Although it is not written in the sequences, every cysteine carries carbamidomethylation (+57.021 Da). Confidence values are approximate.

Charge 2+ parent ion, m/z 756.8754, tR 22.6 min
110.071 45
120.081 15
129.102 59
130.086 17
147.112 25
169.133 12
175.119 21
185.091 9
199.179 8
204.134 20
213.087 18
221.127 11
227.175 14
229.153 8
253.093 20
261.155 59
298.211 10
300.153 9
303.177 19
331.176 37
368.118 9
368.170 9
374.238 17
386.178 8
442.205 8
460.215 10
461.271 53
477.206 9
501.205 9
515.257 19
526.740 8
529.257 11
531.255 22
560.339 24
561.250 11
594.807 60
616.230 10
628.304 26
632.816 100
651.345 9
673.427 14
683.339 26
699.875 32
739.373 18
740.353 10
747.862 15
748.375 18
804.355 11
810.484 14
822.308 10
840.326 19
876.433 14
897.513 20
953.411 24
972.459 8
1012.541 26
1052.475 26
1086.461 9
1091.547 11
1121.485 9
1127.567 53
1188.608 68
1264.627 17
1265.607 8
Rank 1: FTHDDSHLVSLGGK
Probability correct: 99%
Alternative assignments: none found
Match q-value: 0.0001
Protein match: Echinoderm microtubule-associated protein-like 3 (EML3, Q32P44)
Observed mass: 1511.736 Da
Explained peaks: [(110.07, "imm. H"), (120.08, "imm. F"), (129.10, "y1-H2O"), (130.09, "y1-NH3"), (147.11, "y1"), (204.13, "y2"), (221.13, "a2"), (253.09, "int. HD"), (261.16, "y3"), (368.12, "int. HDD"), (368.17, "b3-H2O"), (374.24, "y4"), (386.18, "b3"), (461.27, "y5"), (477.21, "b8++"), (501.21, "b4"), (526.74, "b9++"), (560.34, "y6"), (561.25, "b10-H2O++"), (616.23, "b5"), (632.82, "y12++"), (673.43, "y7"), (683.34, "y13++"), (747.86, "prec-H2O++"), (810.48, "y8"), (822.31, "b7-H2O"), (840.33, "b7"), (897.51, "y9"), (953.41, "b8"), (1012.54, "y10"), (1052.48, "b9"), (1127.57, "y11"), (1264.63, "y12")]

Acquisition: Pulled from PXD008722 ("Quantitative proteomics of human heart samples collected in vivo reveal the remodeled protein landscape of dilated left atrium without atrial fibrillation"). The biological material was derived from Homo sapiens. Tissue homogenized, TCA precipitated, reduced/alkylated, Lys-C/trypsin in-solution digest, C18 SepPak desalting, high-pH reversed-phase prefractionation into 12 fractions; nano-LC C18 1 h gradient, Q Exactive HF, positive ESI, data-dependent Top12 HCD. Digestion protease: trypsin. Fragmentation: HCD.